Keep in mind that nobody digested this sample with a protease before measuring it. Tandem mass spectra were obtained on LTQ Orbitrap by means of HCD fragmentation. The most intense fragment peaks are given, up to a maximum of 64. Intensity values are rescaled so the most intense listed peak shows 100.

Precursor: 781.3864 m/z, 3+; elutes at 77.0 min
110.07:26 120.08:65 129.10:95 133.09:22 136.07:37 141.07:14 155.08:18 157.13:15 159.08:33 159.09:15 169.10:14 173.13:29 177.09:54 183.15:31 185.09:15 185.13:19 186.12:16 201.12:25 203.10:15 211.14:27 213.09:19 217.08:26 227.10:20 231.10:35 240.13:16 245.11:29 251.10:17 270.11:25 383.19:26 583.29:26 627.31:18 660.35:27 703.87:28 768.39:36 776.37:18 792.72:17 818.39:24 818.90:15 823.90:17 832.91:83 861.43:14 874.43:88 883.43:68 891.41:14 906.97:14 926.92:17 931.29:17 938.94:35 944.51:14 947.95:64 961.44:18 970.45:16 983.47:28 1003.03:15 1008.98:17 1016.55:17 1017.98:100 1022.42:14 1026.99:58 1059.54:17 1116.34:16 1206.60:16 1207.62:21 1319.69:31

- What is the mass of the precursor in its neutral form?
  Taking the proton mass 1.00728 off the m/z and then multiplying by 3 gives 2341.137 Da.

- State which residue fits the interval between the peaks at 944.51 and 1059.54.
  The residue mass of aspartate (D) is 115.03, which matches the gap of 115.03.

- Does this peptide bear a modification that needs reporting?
  Nope.

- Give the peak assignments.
  * 1017.98 = b19-H2O 2+
* 874.43 = b16-H2O 2+
* 832.91 = b15 2+
* 883.43 = b16 2+
* 120.08 = imm F
* 947.95 = b17 2+
* 1026.99 = b19 2+
* 177.09 = y2
* 768.39 = b14 2+
* 938.94 = b17-H2O 2+
* 231.10 = internal ET
* 159.08 = y2-H2O
* 183.15 = a2
* 1319.69 = b12
* 173.13 = internal LS-CO
* 703.87 = b13 2+
* 983.47 = b18 2+
* 660.35 = b12 2+
* 211.14 = b2
* 383.19 = b4
* 217.08 = internal SE
* 201.12 = internal LS
* 270.11 = internal PGD
* 213.09 = internal ET-H2O
* 185.13 = internal LA
* 155.08 = internal PG
* 1059.54 = b10
* 823.90 = b15-H2O 2+
* 1206.60 = b11
* 157.13 = internal LA-CO
* 203.10 = internal ET-CO
* 944.51 = b9

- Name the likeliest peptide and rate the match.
  LPGDKSKAFDFLSEETEASLAS
ID confidence: 99%
Also possible: none found

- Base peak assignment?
  The identity of the m/z 1017.98 peak is b19-H2O 2+: the first 19 residues (LPGDKSKAFDFLSEETEAS), charge 2+ after loss of water.

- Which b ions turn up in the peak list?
  b2, b4, b9, b10, b11, b12, b13, b14, b15, b16, b17, b18 and b19.